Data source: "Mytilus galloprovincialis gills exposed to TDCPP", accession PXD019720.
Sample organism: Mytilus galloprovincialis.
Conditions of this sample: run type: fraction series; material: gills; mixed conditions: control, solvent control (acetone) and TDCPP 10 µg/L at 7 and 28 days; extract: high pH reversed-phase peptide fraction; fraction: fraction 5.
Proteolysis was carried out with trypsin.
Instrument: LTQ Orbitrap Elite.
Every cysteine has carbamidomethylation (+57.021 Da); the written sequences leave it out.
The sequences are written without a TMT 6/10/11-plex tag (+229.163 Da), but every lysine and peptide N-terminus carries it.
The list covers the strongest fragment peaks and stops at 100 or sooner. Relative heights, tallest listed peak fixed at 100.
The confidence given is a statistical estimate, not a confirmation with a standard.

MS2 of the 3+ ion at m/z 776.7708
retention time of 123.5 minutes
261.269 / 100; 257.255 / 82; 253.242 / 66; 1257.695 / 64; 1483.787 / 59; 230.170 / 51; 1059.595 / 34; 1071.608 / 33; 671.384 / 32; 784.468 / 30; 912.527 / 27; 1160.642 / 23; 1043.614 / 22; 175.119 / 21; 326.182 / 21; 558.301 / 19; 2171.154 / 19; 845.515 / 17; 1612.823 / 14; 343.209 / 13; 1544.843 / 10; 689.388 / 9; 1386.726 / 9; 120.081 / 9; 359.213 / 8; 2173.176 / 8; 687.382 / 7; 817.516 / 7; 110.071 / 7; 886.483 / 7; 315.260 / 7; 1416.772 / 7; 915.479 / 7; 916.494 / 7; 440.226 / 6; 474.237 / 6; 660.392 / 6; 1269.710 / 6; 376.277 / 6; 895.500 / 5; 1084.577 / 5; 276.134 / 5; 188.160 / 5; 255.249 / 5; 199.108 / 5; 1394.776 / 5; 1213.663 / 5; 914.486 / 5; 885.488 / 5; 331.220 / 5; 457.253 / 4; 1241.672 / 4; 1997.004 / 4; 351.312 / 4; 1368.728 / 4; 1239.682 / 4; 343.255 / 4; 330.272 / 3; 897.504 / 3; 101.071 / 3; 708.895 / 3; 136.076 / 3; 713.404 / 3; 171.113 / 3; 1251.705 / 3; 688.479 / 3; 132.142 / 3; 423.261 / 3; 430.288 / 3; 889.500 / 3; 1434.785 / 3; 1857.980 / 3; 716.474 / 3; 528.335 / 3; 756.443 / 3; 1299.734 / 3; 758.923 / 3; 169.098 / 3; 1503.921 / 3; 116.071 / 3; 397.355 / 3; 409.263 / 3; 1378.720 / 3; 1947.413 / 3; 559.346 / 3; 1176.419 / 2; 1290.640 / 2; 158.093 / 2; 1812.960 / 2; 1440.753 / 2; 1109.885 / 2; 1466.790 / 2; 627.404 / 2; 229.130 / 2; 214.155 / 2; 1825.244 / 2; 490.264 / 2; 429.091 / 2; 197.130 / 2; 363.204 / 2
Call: EKEPEPTFQILTNPAR, probability 99%
Modifications: only the fixed ones
Calculated monoisotopic mass: 2327.2891 Da
Intensity explained: 57%
Cleavages seen: 14 of 15
Order not shown by the fragments: P14-A15
Labelled peaks: y1 at 175.12; y3 at 343.21; y4 at 457.25; y4++ at 229.13; y5 at 558.30; y6 at 671.38; y7 at 784.47; y8 at 912.53; y9 at 1059.60; y10 at 1160.64; y11 at 1257.70; y12 at 1386.73; y13 at 1483.79; y14 at 1612.82; b1 at 359.21; b2 at 716.47; b3 at 845.52; b3++ at 423.26; b5 at 1071.61; b7 at 1269.71; b8 at 1416.77; b8++ at 708.90; b9 at 1544.84; y1-NH3 at 158.09; y3-NH3 at 326.18; y4-NH3 at 440.23; y8-NH3 at 895.50; y11-H2O at 1239.68; y12-H2O at 1368.73; b7-H2O at 1251.71; a1 at 331.22; a2 at 688.48; a3 at 817.52; a5 at 1043.61; internal-PA at 169.10; internal-PT-CO at 171.11; internal-PT at 199.11; internal-FQ at 276.13; internal-PTFQ at 474.24; internal-TFQI at 490.26; internal-KEPE at 713.40; immonium Q at 101.07; immonium F at 120.08; intact tag at 230.17